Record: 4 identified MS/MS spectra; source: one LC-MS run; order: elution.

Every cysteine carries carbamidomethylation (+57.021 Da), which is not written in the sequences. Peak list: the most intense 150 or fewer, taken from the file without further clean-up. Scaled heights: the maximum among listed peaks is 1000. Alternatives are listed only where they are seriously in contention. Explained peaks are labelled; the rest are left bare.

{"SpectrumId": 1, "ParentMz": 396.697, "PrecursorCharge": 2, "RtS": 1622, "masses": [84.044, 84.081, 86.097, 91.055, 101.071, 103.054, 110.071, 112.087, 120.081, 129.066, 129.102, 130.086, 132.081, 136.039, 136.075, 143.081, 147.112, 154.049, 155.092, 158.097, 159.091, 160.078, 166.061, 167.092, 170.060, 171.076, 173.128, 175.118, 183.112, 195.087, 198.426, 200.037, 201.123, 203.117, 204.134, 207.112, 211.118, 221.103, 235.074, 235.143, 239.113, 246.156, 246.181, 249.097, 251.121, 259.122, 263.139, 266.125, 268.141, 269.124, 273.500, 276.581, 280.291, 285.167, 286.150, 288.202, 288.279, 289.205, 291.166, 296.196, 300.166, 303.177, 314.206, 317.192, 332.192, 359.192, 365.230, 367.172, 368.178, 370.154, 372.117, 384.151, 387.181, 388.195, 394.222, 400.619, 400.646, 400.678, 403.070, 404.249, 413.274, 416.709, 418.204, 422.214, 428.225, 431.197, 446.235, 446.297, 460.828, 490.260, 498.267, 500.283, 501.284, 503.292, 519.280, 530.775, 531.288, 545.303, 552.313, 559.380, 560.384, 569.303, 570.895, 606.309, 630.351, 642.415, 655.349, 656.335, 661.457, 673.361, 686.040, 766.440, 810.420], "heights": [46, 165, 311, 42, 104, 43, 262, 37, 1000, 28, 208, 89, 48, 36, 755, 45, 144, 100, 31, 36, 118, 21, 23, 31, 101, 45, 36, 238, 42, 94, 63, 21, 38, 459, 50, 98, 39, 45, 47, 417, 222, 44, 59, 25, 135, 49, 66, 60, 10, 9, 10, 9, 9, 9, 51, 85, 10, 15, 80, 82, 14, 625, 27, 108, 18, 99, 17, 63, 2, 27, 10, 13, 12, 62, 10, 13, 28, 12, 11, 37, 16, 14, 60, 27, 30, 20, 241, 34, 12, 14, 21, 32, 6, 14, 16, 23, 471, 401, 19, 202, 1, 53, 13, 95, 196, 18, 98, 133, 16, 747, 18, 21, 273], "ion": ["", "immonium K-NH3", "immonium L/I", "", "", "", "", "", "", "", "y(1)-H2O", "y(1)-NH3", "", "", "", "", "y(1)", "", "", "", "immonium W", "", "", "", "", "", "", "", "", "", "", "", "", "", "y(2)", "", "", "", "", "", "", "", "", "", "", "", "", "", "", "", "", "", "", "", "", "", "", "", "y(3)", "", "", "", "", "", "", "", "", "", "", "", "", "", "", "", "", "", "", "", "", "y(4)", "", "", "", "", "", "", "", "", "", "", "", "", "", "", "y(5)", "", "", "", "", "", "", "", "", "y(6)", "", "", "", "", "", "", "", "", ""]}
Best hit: WSDISGK
Probability correct: 90%
Protein: Putative programmed cell death 6-interacting protein (A0A3Q0KIV9)
Location: 90-96
Likely co-fragmented peptide: FMTHQVEAAR (3+, m/z 397.20): y(1) at 175.118 | y(2) at 246.156 | y(3) at 317.192 | y(4) at 446.235 | y(5) at 545.303 | y(6) at 673.361 | y(7) at 810.420

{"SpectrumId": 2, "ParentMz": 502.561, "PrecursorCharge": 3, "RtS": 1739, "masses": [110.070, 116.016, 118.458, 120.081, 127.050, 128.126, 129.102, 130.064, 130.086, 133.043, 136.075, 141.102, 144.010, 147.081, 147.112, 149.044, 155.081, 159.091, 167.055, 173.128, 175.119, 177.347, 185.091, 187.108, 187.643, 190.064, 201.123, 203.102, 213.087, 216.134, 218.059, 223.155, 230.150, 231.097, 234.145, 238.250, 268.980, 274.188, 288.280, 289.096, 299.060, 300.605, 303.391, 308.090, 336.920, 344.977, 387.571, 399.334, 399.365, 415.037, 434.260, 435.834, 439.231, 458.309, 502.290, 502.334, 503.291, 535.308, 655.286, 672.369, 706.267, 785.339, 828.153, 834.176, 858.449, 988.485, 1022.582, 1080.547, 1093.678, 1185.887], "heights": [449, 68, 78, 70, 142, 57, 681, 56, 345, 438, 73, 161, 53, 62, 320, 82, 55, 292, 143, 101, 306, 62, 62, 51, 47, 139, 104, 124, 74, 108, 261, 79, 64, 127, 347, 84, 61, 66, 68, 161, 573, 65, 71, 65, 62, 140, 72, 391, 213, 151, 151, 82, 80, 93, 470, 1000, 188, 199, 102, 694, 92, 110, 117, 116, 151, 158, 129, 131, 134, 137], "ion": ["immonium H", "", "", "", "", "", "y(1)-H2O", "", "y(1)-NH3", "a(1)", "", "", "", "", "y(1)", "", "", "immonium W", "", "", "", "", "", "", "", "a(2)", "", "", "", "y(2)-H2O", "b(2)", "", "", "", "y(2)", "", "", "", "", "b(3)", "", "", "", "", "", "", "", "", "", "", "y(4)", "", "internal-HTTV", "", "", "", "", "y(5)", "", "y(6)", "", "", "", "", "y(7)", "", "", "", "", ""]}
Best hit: CGATEEWHTTVSK
Probability correct: 99%
Protein: Ubiquitin associated protein 2 (A0A5K4F6F3)
Location: 96-108

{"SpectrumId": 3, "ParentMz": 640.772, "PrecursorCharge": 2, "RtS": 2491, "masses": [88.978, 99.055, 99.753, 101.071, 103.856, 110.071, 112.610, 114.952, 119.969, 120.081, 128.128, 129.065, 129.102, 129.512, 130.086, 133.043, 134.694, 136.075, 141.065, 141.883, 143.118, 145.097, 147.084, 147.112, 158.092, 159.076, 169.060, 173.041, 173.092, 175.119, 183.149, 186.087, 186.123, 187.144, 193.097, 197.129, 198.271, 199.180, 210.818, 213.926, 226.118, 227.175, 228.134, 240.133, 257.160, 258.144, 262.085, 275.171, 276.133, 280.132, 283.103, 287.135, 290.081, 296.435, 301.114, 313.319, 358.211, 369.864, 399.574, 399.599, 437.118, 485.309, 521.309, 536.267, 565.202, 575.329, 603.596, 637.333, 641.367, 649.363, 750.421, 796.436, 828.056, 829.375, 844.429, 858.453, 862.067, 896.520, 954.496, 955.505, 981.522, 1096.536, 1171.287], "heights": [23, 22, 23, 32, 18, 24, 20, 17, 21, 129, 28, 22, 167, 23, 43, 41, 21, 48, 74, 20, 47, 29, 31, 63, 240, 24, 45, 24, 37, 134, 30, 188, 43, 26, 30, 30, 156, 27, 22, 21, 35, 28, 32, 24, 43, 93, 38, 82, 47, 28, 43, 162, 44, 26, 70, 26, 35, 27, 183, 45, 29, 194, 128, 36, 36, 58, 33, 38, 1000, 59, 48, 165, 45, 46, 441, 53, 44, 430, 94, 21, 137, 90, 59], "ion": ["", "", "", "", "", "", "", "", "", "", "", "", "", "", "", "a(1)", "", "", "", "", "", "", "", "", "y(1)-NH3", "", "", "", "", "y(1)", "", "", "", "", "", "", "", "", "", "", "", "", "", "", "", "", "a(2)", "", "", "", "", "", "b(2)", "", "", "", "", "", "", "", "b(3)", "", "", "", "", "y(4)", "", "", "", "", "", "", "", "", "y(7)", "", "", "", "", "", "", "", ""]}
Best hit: CEM(+15.99)PGDTWIR
Probability correct: 90%
Likely co-fragmented peptide: NADGQFQFVQK (2+, m/z 641.31): y(1) at 147.112 | b(2) at 186.087 | y(2) at 275.171 | b(3) at 301.114 | y(4) at 521.309 | y(5) at 649.363 | y(6) at 796.436 | y(9) at 1096.536

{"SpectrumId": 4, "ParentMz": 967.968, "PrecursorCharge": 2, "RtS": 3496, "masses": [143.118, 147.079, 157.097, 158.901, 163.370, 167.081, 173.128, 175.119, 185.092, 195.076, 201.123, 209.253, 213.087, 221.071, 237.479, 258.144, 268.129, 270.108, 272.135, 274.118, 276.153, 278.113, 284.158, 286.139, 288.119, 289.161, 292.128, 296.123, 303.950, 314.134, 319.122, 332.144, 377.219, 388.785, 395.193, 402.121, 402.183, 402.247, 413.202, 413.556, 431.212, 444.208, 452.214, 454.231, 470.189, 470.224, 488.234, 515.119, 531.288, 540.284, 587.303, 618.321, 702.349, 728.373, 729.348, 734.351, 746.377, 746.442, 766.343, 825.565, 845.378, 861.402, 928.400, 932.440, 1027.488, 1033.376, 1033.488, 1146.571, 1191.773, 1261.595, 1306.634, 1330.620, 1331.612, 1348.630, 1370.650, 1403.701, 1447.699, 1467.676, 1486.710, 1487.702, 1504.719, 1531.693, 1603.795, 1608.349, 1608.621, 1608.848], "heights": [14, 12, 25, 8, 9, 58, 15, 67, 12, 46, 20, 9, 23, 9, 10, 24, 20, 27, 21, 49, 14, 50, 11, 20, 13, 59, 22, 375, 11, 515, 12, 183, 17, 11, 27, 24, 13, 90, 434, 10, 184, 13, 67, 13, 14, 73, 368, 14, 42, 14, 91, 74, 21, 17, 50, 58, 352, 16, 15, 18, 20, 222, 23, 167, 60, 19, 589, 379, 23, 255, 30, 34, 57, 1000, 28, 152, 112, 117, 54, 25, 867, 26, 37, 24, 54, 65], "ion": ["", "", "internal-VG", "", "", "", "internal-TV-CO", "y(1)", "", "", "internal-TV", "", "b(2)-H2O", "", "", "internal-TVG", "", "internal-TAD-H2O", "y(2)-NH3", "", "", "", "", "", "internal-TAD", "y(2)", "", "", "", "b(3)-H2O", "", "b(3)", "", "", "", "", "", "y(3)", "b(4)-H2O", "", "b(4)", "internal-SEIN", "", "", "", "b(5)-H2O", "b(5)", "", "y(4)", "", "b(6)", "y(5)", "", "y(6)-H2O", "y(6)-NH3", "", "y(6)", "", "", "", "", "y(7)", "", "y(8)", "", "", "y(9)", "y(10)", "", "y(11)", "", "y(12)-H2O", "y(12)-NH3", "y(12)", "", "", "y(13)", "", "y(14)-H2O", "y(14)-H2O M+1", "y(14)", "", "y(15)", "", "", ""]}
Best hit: (+42.01)-STTVGVSDITADQSEINR
Probability correct: 99%

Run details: The biological material was derived from Schistosoma mansoni. Sample details: material: esophageal fragment of adult worm; time: adult, 45 days after mouse infection. The protease here was trypsin. Instrument used: Q Exactive HF.